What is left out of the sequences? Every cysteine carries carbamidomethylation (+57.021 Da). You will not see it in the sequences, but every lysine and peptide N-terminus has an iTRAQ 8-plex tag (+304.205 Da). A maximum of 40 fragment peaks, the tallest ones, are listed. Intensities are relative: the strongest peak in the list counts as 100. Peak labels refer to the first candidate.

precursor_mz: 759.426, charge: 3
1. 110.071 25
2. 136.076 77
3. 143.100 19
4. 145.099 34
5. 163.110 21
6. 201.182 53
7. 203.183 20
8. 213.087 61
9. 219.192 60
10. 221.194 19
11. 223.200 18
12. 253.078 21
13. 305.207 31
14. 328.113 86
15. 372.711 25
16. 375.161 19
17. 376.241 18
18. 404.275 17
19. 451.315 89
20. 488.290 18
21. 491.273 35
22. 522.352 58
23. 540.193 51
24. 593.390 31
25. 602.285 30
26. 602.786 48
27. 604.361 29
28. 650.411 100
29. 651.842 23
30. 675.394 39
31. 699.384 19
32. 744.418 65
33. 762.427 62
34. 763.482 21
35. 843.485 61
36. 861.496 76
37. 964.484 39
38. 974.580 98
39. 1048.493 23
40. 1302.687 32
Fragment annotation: 451.315 is y1 +K, 522.352 is y2 +A, 593.390 is y3 +A, 650.411 is y4 +G, 488.290 is y7²⁺ +PDL, 1302.687 is y10 +PDD, 651.842 is y10²⁺, 491.273 is b2 +GE, 604.361 is b3 +L, 675.394 is b4 +A, 762.427 is b5 +S, 861.496 is b6 +V, 974.580 is b7 +L, 699.384 is y11-H2O²⁺, 744.418 is b5-H2O, 843.485 is b6-H2O, 213.087 is int. PD, 328.113 is int. PDD, 540.193 is int. PDDPD
Leading candidate: GELASVLPDDPDLGAAK
Chance of being right: 99%
Modifications: only the fixed ones | Calculated mass: 2275.2521 Da | Matched intensity: 62% | Precursor neutral mass: 2275.256 Da | Order not shown by the fragments: G1-E2, P8-D10, P11-L13

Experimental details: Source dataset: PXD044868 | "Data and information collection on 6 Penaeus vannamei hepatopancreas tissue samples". The sample analysed here came from Penaeus vannamei. The digesting enzyme was trypsin. What were the spectra measured on? Q Exactive HF.